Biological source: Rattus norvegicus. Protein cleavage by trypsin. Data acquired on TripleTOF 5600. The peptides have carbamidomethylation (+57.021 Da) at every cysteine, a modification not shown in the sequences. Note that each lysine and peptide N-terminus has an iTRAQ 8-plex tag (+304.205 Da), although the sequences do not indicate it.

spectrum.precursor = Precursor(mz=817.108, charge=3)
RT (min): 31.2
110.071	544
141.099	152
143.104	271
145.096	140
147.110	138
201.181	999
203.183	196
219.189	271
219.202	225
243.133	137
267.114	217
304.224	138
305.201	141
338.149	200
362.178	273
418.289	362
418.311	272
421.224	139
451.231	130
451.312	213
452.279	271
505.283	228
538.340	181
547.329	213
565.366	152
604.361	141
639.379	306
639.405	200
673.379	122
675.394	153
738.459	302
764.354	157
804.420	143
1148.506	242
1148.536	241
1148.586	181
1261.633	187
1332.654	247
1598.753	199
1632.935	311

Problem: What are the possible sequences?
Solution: LEQENDDLAHELVTSK
Confidence: 99%

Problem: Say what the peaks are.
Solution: {"451.31": "y1", "538.34": "y2", "639.41": "y3", "738.46": "y4", "418.29": "b1", "547.33": "b2", "675.39": "b3", "1148.54": "b7", "1261.63": "b8", "1332.65": "b9", "1598.75": "b11", "451.23": "int. LAHE", "110.07": "H immonium"}

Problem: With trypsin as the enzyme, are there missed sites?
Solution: No site was missed.